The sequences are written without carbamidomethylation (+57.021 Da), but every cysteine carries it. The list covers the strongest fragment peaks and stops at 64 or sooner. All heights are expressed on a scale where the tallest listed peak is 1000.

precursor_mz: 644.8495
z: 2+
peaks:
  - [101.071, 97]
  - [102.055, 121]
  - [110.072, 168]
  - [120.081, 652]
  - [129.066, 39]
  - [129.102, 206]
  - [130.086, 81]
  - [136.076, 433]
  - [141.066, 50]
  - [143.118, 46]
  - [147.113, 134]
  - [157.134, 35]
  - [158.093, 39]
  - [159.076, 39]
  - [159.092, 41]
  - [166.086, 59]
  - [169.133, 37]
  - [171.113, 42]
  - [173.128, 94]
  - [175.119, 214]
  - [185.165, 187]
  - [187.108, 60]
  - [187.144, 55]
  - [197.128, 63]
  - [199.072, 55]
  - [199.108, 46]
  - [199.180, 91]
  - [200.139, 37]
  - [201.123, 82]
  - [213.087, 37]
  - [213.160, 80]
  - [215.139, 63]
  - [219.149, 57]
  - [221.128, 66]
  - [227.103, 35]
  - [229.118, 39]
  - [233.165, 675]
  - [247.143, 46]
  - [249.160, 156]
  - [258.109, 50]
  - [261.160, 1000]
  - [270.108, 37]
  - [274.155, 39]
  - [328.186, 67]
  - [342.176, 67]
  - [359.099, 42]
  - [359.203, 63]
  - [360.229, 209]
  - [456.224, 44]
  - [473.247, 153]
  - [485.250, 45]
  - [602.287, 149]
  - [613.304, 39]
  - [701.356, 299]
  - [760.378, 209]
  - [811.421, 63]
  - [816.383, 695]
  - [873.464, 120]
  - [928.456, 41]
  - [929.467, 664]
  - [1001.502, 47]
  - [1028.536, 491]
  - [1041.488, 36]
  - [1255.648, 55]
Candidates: {"LFVIDVENPSR": "99%"}
Mods: none
Chemical formula: C58H93N15O18
Monoisotopic mass: 1287.6823 Da
Explained intensity: 66%
Source protein: Fibroblast activation protein, alpha (fap, B0R1C4)
Annotated peaks: imm. E (102.055) | imm. F (120.081) | y1-NH3 (158.093) | y1 (175.119) | internal VI-CO (185.165) | internal ID-CO (201.123) | internal VI (213.160) | internal FV-CO (219.149) | internal ID (229.118) | a2 (233.165) | internal FV (247.143) | b2 (261.160) | internal VID (328.186) | y3-NH3 (342.176) | y3 (359.203) | b3 (360.229) | y4-NH3 (456.224) | y4 (473.247) | y5 (602.287) | y6 (701.356) | y7 (816.383) | y8 (929.467) | y9 (1028.536)

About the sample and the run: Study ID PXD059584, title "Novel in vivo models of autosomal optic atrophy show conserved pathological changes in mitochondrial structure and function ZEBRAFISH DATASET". The sample analysed here came from Danio rerio. Conditions of this sample: material: larval heads. The proteins underwent trypsin digestion. The instrument in this experiment was Q Exactive. Fragment peaks have been charge-reduced to 1+ wherever their charge could be determined.